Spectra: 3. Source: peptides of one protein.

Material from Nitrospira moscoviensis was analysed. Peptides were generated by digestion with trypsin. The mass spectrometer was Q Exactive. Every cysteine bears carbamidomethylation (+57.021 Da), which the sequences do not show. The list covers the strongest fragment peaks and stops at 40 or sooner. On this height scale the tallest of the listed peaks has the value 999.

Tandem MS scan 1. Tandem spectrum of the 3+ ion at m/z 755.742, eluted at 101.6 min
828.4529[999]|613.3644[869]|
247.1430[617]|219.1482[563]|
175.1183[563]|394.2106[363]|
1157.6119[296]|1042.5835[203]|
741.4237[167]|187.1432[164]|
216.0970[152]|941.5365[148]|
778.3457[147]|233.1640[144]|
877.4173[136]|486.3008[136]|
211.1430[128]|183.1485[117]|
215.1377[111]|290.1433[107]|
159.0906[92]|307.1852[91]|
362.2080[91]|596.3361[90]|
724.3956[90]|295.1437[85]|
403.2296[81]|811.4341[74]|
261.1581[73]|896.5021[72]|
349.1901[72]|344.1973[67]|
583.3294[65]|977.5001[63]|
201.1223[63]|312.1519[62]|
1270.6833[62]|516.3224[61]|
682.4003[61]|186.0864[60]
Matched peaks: 828.45 y7, 613.36 y5, 247.14 b2, 219.15 a2, 175.12 y1, 394.21 b3, 1157.61 y10, 1042.58 y9, 741.42 y6, 187.14 internal IT-CO, 216.10 internal NT, 941.54 y8, 233.16 internal FI-CO, 211.14 internal PL, 183.15 internal PL-CO, 215.14 internal IT, 290.14 y2, 307.19 y5 2+, 362.21 y6-H2O 2+, 596.34 y5-NH3, 724.40 y6-NH3, 295.14 internal FF, 403.23 y3, 811.43 y7-NH3, 261.16 internal FI, 977.50 b9-H2O, 201.12 internal IS, 1270.68 y11, 186.09 internal AN
First choice: VFFITTANTLDTISQPLLDR - 0.99

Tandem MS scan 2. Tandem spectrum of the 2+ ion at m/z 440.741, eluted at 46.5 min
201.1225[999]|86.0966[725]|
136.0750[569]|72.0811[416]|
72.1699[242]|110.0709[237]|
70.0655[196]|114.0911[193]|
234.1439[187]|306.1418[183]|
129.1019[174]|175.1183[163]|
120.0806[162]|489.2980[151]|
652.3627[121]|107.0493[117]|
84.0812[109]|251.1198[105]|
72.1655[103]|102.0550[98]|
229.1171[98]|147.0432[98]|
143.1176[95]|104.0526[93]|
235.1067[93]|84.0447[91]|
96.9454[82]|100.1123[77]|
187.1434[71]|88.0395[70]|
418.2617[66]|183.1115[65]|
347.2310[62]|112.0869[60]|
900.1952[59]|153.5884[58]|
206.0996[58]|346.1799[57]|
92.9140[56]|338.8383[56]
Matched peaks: 201.12 a2, 86.10 Imm-L/I, 136.08 Imm-Y, 234.14 y2, 306.14 internal YAA, 129.10 y1-H2O, 489.30 y5, 652.36 y6, 84.08 Imm-K-NH3, 229.12 b2, 235.11 internal YA, 88.04 a1, 418.26 y4, 347.23 y3
First choice: DLYAALSK - 0.99

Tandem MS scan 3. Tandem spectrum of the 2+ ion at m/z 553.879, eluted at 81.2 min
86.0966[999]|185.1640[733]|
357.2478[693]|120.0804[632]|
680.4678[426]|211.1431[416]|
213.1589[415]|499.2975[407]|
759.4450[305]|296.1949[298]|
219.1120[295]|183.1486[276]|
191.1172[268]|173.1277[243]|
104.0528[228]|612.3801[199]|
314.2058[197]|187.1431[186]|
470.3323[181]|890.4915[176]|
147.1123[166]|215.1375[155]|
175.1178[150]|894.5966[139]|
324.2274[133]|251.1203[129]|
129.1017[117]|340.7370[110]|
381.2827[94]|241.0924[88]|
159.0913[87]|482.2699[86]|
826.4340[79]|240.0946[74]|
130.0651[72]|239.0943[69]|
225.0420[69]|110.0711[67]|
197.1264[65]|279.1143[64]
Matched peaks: 86.10 Imm-L/I, 185.16 a2, 357.25 y3, 680.47 y6, 211.14 internal LP, 213.16 b2, 296.19 b3-H2O, 183.15 internal LP-CO, 314.21 b3, 187.14 internal LT-CO, 470.33 y4, 147.11 y1, 215.14 internal LT, 894.60 y8, 324.23 internal LPI, 129.10 y1-H2O, 340.74 y6 2+, 197.13 internal LT-H2O
First choice: VLTLPILPIK - 0.99
Probable co-eluting peptide: FAMFLPNLR [z=2] - 175.12 y1, 219.11 b2, 499.30 y4, 612.38 y5, 759.45 y6, 890.49 y7

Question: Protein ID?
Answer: Lon protease (lon, A0A0K2GCP9).

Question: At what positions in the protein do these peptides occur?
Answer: VLTLPILPIK (7-16), DLYAALSK (196-203), VFFITTANTLDTISQPLLDR (467-486).

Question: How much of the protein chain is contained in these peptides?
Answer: Coverage 5% (38/794 residues).